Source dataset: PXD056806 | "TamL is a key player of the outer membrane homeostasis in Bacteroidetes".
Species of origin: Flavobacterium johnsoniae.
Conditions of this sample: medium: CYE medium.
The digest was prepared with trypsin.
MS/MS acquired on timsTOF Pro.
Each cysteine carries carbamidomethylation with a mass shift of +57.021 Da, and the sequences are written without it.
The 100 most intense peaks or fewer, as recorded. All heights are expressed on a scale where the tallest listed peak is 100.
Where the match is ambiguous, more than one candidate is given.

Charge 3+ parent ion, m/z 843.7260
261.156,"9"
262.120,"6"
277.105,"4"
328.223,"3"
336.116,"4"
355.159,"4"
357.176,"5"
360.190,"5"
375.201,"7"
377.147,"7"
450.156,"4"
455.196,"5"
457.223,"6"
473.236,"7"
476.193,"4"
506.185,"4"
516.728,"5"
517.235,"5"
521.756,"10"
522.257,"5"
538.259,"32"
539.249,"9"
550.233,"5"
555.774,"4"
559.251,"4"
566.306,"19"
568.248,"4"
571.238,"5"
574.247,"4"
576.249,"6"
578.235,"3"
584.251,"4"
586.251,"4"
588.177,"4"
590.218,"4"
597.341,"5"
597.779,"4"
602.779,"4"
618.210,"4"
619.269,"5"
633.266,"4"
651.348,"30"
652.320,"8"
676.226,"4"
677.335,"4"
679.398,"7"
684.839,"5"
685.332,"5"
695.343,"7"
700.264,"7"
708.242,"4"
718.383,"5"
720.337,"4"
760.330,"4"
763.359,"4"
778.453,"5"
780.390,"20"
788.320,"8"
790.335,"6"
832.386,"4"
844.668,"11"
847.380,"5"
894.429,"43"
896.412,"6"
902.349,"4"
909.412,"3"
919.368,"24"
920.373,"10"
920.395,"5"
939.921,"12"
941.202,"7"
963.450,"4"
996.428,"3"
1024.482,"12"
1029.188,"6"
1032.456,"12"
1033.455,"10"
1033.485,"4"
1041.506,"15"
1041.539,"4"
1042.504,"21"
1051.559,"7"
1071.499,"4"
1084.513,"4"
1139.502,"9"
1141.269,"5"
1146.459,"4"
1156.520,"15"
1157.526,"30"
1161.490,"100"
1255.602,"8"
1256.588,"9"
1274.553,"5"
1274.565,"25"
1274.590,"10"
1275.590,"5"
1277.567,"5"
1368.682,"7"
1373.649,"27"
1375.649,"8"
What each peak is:
mz,ion
261.156,y_3
262.120,int FN
357.176,int NEL
375.201,y_4
377.147,int DFN
538.259,y_5
568.248,b_6-H2O
586.251,b_6
651.348,y_6
684.839,y_12^2
700.264,b_7-NH3
760.330,a_8
763.359,y_7-NH3
780.390,y_7
788.320,b_8
894.429,y_8
902.349,b_9-NH3
919.368,b_9
920.373,b_9 isotope
963.450,y_17-H2O^2
1024.482,y_9-NH3
1032.456,b_10
1033.455,b_10 isotope
1041.506,y_9
1139.502,y_10-NH3
1156.520,y_10
1161.490,b_11
1255.602,y_11
1256.588,b_12-H2O
1274.565,b_12
1368.682,y_12
1373.649,b_13
Best hit: LGDNADMAMIELVDFNELYNGGK [99%]
Calculated mass: 2528.1563 Da
Precursor mass error: -0.1 ppm
Intensity explained: 55%
Bond coverage: 14 of 22
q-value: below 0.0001
Organism: Flavobacterium johnsoniae
Observed mass: 2528.156 Da
Stretches of unproven order: L1-D6, M7-A8, G21-K23